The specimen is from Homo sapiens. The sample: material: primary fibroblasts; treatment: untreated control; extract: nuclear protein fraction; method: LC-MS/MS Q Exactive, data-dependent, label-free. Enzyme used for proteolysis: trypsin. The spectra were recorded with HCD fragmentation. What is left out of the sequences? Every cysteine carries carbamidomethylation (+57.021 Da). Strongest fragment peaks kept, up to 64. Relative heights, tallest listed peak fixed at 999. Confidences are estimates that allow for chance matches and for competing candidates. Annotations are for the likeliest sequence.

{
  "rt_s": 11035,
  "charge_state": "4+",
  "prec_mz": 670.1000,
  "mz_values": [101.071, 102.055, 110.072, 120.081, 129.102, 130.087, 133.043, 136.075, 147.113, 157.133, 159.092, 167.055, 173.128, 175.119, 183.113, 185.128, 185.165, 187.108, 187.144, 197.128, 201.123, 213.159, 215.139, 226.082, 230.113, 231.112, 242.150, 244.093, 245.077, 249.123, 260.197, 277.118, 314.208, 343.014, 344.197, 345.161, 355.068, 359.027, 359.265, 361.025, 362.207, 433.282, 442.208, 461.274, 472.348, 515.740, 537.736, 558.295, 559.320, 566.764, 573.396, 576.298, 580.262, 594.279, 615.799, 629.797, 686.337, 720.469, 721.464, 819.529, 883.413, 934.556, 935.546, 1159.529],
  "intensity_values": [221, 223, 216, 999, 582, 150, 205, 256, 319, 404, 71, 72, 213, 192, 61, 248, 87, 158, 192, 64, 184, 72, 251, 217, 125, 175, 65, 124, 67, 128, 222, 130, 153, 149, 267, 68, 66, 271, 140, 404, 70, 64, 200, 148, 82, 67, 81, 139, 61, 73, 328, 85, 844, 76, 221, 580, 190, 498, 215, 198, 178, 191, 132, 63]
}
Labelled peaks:
147.113 → y1
260.197 → y2
359.265 → y3
472.348 → y4
573.396 → y5
720.469 → y6
819.529 → y7
934.556 → y8
185.128 → b2
345.161 → b3
883.413 → b8
442.208 → b8 2+
515.740 → b9 2+
1159.529 → b10
580.262 → b10 2+
629.797 → b11 2+
686.337 → b12 2+
129.102 → y1-H2O
130.087 → y1-NH3
157.133 → a2
185.165 → VL-CO internal
187.144 → TL-CO internal
197.128 → TL-H2O internal
213.159 → VL internal
215.139 → TL internal
226.082 → NE-H2O internal
231.112 → FT-H2O internal
242.150 → LQ internal
244.093 → NE internal
245.077 → ED internal
249.123 → FT internal
277.118 → FE internal
314.208 → TLV internal
344.197 → FTL-H2O internal
362.207 → FTL internal
461.274 → VFTL internal
101.071 → imm Q
102.055 → imm E
110.072 → imm H
120.081 → imm F
133.043 → imm C(cam)
ID: ALCKDTGHFEVLQNEDVFTLVLK via the M+1 peak
ID confidence: 90%
Competing matches: none close
Monoisotopic mass: 2675.3629 Da | Bond coverage: 15 of 22 | Species: Homo sapiens | Measured neutral mass: 2676.371 Da (M+1 peak) | Order not shown by the fragments: A1-L2, K4-H8, Q13-E15